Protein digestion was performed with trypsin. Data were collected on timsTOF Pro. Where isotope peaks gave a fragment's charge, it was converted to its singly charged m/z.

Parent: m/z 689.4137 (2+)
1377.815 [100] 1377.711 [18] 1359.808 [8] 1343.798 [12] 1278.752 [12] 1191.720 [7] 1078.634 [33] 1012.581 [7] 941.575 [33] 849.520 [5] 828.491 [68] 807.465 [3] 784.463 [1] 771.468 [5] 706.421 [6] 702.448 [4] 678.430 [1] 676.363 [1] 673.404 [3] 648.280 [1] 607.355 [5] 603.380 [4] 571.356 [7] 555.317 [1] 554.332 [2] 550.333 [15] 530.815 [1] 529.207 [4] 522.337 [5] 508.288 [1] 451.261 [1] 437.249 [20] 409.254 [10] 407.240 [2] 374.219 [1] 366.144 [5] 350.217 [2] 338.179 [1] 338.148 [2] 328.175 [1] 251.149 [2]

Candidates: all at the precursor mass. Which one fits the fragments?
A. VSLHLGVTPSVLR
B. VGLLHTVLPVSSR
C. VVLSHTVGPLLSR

Option A.

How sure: 0.99
Peak annotations:
1377.815 parent
828.491 y(8)
941.575 y(9)
1078.634 y(10)
437.249 b(4)
550.333 b(5)
1278.752 y(12)
409.254 a(4)
571.356 y(5)
1191.720 y(11)
706.421 b(7)
522.337 a(5)
607.355 b(6)
771.468 y(7)
807.465 b(8)
407.240 internal HLGV
251.149 internal LH
554.332 y(5)-NH3
530.815 y(10)-H2O^2
338.179 internal SLH
678.430 a(7)
451.261 internal SLHL